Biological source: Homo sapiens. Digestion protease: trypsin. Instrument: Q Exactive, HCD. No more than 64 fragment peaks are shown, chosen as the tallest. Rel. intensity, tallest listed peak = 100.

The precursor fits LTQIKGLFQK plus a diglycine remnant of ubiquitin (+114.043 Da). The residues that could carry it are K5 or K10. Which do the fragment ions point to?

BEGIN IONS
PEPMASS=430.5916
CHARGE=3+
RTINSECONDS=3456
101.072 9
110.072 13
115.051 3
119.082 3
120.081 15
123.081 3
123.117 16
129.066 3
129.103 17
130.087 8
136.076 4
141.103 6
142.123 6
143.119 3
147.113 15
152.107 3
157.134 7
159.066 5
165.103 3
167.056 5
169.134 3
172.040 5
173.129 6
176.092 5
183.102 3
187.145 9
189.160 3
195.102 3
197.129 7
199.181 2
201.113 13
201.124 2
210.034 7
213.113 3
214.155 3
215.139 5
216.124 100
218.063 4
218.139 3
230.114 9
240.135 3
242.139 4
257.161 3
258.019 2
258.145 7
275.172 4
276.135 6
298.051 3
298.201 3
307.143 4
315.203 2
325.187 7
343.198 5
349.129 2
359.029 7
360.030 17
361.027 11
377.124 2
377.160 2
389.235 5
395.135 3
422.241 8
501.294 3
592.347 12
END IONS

The modification is assigned to K5: LTQIK(gg)GLFQK. y1 at 147.113, y3 at 422.241 and y5 at 592.347 can be matched with the modification on K5, but not with it on K10.

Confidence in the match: 0.99
Ions assigned: {"Q immonium": 101.072, "F immonium": 120.081, "y1-H2O": 129.103, "y1-NH3": 130.087, "y1": 147.113, "a2": 187.145, "b2-H2O": 197.129, "b2": 215.139, "y2-H2O": 257.161, "y2-NH3": 258.145, "y2": 275.172, "a3": 315.203, "b3-H2O": 325.187, "b3": 343.198, "y3": 422.241, "y5": 592.347}